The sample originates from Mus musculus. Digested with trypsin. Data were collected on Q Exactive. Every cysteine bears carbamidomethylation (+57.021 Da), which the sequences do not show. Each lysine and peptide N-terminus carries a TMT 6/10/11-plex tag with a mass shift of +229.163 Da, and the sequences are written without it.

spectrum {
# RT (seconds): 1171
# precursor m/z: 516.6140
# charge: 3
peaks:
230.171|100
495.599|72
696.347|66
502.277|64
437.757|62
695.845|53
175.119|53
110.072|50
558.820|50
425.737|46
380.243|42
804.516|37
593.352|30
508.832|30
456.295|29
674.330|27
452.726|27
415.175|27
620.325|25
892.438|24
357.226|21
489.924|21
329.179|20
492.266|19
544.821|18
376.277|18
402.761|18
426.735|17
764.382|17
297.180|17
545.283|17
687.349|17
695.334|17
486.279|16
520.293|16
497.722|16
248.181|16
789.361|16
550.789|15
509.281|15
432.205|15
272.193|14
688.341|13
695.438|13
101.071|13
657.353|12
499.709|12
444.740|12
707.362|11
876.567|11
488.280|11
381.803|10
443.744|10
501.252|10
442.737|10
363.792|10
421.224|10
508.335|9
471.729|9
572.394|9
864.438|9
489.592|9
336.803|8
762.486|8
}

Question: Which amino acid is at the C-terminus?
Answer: Residue: arginine (R).

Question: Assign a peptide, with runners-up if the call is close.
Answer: GKDDEIPCR (prob. 95%)

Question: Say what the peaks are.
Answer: 175.119 (y1); 230.171 (tag ion); 380.243 (b3(2+)); 415.175 (y3-NH3); 432.205 (y3); 437.757 (b4(2+)); 502.277 (b5(2+)); 545.283 (y4); 558.820 (b6(2+)); 674.330 (y5); 789.361 (y6)